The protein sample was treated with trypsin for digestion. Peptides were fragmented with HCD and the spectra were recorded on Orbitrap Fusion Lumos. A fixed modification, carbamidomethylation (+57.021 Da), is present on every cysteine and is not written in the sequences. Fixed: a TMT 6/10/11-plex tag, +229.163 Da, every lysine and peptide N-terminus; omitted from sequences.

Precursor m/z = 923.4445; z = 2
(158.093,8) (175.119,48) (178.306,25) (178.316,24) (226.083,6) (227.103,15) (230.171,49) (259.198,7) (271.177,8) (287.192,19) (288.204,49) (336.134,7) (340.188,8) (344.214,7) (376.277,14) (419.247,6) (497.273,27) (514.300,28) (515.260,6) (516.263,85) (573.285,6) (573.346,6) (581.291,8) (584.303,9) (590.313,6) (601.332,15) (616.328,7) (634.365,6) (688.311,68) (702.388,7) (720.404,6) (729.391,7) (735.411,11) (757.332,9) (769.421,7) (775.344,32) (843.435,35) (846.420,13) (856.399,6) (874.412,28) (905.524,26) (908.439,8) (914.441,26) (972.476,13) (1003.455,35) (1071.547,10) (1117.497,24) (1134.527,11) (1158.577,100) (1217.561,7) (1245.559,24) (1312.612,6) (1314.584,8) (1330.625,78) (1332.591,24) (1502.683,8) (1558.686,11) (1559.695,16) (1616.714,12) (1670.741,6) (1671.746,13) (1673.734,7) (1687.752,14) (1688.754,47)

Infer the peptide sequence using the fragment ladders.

Precursor (2+) at m/z 923.4445: neutral mass 1844.874 Da.

From the C-terminus, the y series, with water plus one proton (19.018) as its origin:
y1 175.119: +156.101 = R
y2 288.204: +113.085 = L/I
y4 514.300: +226.096 = a gap (could be E + P, in either order)
y5 601.332: +87.032 = S
y6 729.391: +128.059 = Q
y7 843.435: +114.044 = N
y8 972.476: +129.041 = E
y9 1071.547: +99.071 = V
y10 1158.577: +87.030 = S
y12 1330.625: +172.048 = a gap (could be D + G, in either order)
y14 1502.683: +172.058 = a gap (could be D + G, in either order)
y15 1559.695: +57.012 = G
MH+ minus the last y ion: 286.19 = G with the terminal +229.16

Take a proton (1.007) as the start and read the b series from the N-terminus:
b1 287.192: +286.185 = G with the terminal +229.16
b2 344.214: +57.022 = G
b4 516.263: +172.049 = a gap (could be D + G, in either order)
b5 573.285: +57.022 = G
b6 688.311: +115.026 = D
b7 775.344: +87.033 = S
b8 874.412: +99.068 = V
b9 1003.455: +129.043 = E
b10 1117.497: +114.042 = N
b11 1245.559: +128.062 = Q
b12 1332.591: +87.032 = S
b14 1558.686: +226.095 = a gap (could be E + P, in either order)
Interval from the last b ion to the full peptide (MH+ less H2O): 269.19 = a gap (could be L/I + R, in either order)

The steps fix GG[172.049]GDSVENQS[226.095]LR, where a mass stands for residues that they leave open. Mass does not tell L from I, so L stands for either.

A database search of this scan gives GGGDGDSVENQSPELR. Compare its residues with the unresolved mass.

- GD: calculated 172.048, observed 172.049
- PE: calculated 226.095, observed 226.095
The peptide's calculated mass is 1844.870 Da.

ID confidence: 99%
Annotated peaks:
- y1-NH3, 158.09
- y1, 175.12
- int. PE, 227.10
- tag ion, 230.17
- a1, 259.20
- y2-NH3, 271.18
- b1, 287.19
- y2, 288.20
- int. PEL, 340.19
- b2, 344.21
- y4-NH3, 497.27
- y4, 514.30
- b4, 516.26
- b5, 573.29
- y5-NH3, 584.30
- y5, 601.33
- b6, 688.31
- y6, 729.39
- b7-H2O, 757.33
- b7, 775.34
- y7, 843.44
- a8, 846.42
- b8-H2O, 856.40
- b8, 874.41
- prec-H2O^2, 914.44
- y8, 972.48
- b9, 1003.46
- y9, 1071.55
- b10, 1117.50
- y10, 1158.58
- a11, 1217.56
- b11, 1245.56
- y12-H2O, 1312.61
- b12-H2O, 1314.58
- y12, 1330.63
- b12, 1332.59
- y14, 1502.68
- b14, 1558.69
- y15, 1559.70